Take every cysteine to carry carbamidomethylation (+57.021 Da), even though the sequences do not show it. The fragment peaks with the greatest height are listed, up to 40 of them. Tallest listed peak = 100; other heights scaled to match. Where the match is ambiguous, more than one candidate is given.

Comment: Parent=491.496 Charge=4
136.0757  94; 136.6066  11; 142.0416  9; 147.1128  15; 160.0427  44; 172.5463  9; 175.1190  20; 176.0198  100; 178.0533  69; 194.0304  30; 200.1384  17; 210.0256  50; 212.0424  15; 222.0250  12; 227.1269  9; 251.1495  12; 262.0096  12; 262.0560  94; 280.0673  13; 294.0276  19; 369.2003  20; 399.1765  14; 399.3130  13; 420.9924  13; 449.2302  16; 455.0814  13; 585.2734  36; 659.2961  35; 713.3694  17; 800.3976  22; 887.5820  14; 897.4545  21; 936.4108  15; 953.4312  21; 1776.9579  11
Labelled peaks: 136.0757 is imm. Y | 175.1190 is y1 | 369.2003 is y3 | 399.1765 is b3-NH3 | 449.2302 is y8 2+ | 585.2734 is y5 | 659.2961 is b5-NH3 | 713.3694 is y6 | 800.3976 is y7 | 897.4545 is y8 | 936.4108 is b7-NH3 | 953.4312 is b7
Match: QMRPYYNLPSKSEHGR, 0.90
Calculated mass: 1961.9530 Da | Share of listed intensity explained: 35% | Bond coverage: 7 of 15 | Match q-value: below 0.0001 | Protein's organism: Leishmania tarentolae | Measured neutral mass: 1961.955 Da | Order not shown by the fragments: Q1-N7, S12-E13, H14-G15

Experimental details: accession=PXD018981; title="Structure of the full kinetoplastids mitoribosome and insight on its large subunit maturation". Organisms in this study: Leishmania tarentolae and Trypanosoma cruzi cruzi. Digestion was done with trypsin. Mass spectrometer: Q Exactive. Fragmentation method: HCD.